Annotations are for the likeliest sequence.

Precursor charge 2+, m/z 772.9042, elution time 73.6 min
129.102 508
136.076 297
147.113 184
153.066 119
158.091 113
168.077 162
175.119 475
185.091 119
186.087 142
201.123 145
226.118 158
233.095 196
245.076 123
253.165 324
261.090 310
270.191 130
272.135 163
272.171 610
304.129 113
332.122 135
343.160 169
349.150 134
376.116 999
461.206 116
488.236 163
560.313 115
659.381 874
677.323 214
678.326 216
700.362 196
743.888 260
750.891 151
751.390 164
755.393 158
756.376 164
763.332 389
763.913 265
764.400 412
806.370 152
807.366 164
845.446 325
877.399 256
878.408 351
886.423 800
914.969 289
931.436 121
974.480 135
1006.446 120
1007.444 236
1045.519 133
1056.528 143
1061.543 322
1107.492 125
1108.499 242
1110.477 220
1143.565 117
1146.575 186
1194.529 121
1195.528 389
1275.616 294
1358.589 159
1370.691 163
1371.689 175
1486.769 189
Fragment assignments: y(1) (175.12) | y(5) (560.31) | y(6) (659.38) | y(8) (845.45) | y(9) (974.48) | y(10) (1045.52) | y(11) (1146.58) | y(12) (1275.62) | b(2) (270.19) | b(6) (700.36) | b(8) (886.42) | b(10) (1056.53) | b(11) (1143.57) | b(13) (1370.69) | y(1)-17 (158.09) | y(2)-17 (272.14) | b(2)-17 (253.17) | b(13) isotope (1371.69)
Rank 1: LRETAEADVASLNR (99%)
PTMs: none; Molecular formula: C63H109N21O24; Calculated mass: 1543.7954 Da; Error: -1.0 ppm; Bonds covered: 10 of 13

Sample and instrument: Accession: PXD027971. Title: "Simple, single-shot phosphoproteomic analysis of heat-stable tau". Species in the dataset: Macaca mulatta and Rattus norvegicus. Sample conditions: material: dorsolateral prefrontal cortex; time: 25.3 years of age; age group: aged; extract: heat-stable fraction, total lysate (unenriched). For digestion, trypsin was used. Instrument for these spectra: Q Exactive.